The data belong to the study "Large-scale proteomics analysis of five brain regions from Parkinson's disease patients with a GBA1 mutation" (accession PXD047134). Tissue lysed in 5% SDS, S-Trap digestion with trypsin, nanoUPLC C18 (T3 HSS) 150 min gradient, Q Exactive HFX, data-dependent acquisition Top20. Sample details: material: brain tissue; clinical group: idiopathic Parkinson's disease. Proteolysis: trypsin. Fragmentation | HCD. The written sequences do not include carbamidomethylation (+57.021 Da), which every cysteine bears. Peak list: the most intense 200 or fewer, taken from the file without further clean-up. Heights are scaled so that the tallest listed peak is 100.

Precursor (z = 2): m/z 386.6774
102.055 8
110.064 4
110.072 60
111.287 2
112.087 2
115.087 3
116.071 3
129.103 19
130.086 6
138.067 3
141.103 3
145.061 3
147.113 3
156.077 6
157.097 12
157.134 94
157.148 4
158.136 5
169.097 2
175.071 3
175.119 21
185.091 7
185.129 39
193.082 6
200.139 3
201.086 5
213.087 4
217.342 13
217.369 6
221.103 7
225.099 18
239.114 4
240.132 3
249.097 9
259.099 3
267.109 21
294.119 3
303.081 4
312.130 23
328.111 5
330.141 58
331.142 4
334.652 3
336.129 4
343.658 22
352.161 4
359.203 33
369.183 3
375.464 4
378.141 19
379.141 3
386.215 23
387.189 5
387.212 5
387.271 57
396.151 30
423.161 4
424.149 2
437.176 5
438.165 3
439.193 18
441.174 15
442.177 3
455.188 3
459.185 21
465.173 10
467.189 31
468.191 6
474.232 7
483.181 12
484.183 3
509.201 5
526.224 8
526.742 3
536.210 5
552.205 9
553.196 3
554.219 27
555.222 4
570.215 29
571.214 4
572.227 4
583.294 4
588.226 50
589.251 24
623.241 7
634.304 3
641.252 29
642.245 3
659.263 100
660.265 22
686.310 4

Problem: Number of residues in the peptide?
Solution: Number of residues: 7.

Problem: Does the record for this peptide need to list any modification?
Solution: No, none.

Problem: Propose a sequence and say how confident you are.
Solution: LAEEHSS (prob. 99%)

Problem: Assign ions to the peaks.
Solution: 659.26 y6; 157.13 a2; 110.07 imm. H; 330.14 y3; 588.23 y5; 185.13 b2; 467.19 internal AEEH; 396.15 internal EEH; 641.25 y6-H2O; 570.22 y5-H2O; 312.13 y3-H2O; 660.27 y6 isotope; 267.11 internal EH; 459.19 y4; 378.14 internal EEH-H2O; 225.10 internal HS; 441.17 y4-H2O; 483.18 internal EEHS; 249.10 internal EH-H2O; 102.06 imm. E; 193.08 y2; 468.19 internal AEEH isotope; 158.14 a2 isotope; 201.09 internal AE; 571.21 y5-H2O isotope; 331.14 y3 isotope; 239.11 internal EH-CO; 379.14 internal EEH-H2O isotope; 484.18 internal EEHS isotope; 442.18 y4-H2O isotope; 175.07 y2-H2O

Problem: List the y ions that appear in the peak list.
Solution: y2, y3, y4, y5 and y6.